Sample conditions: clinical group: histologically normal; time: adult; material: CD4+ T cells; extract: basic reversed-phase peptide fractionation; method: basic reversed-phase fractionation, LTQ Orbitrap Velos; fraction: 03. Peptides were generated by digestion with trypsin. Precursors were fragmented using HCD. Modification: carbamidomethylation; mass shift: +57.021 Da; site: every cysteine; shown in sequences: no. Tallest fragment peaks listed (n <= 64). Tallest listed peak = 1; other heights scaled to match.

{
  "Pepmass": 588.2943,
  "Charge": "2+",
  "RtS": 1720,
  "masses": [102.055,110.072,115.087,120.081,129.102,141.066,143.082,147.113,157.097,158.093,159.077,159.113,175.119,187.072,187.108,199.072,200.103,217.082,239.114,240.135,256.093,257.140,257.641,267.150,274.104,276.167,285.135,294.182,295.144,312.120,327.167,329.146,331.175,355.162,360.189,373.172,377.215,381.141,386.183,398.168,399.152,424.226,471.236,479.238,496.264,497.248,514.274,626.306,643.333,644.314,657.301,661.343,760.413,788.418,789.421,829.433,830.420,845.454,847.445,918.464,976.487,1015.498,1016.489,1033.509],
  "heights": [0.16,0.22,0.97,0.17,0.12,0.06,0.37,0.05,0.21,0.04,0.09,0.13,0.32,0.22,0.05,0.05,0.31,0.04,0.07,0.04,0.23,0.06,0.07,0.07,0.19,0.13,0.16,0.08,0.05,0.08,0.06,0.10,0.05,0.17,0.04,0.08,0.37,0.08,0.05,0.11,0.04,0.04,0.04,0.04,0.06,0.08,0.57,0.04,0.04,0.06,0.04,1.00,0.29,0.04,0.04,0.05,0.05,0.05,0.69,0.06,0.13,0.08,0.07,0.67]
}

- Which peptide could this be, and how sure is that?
  [+43.0058]-VGESVFHTTR
Conf.: 0.99

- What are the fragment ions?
  y1 = 175.119, y2 = 276.167, y3 = 377.215, y4 = 514.274, y5 = 661.343, y5²⁺ = 331.175, y6 = 760.413, y7 = 847.445, y7²⁺ = 424.226, y8 = 976.487, y9 = 1033.509, b1 = 143.082, b2 = 200.103, b3 = 329.146, y1-NH3 = 158.093, y3-NH3 = 360.189, y4-H2O = 496.264, y4-NH3 = 497.248, y5-H2O = 643.333, y7-H2O = 829.433, y7-NH3 = 830.420, y9-H2O = 1015.498, y9-NH3 = 1016.489, b4-H2O = 398.168, a1 = 115.087, internal-GE-CO = 159.077, internal-SV-CO = 159.113, internal-GE = 187.072, internal-SV = 187.108, internal-ES-H2O = 199.072, internal-ES = 217.082, internal-HT = 239.114, internal-GES-H2O = 256.093, internal-FH-CO = 257.140, internal-GES = 274.104, internal-FH = 285.135, internal-GESV = 373.172, internal-FHT = 386.183, internal-SVFH = 471.236, imm. E = 102.055, imm. H = 110.072, imm. F = 120.081